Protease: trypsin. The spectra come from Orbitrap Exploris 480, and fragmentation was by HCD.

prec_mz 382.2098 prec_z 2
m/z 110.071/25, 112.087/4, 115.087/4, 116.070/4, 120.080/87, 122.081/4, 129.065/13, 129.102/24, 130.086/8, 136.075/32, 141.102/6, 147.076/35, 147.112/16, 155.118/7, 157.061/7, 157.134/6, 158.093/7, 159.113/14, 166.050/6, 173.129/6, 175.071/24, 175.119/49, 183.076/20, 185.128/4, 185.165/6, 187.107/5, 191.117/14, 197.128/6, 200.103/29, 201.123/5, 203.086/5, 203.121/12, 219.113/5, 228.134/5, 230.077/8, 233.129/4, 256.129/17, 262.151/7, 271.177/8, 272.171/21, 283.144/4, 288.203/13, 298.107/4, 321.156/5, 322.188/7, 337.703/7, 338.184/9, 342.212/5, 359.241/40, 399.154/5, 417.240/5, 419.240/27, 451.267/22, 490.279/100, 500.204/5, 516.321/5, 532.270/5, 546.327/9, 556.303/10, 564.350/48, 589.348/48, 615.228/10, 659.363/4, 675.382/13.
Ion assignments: R-NH3 immonium 112.087; a_2 147.076; b_2-H2O 157.061; y_1-NH3 158.093; b_2 175.071; y_1 175.119; b_3-H2O 256.129; y_2-NH3 271.177; y_2 288.203; y_3-NH3 342.212; y_3 359.241; y_4 490.279; y_5 589.348
Interpretation: SSVMAIR (0.98)
PTMs: none | Calculated mass: 762.4058 Da | Error: -1.0 ppm | Explained intensity: 36% | Bonds covered: 5 of 6 | Stretches of unproven order: none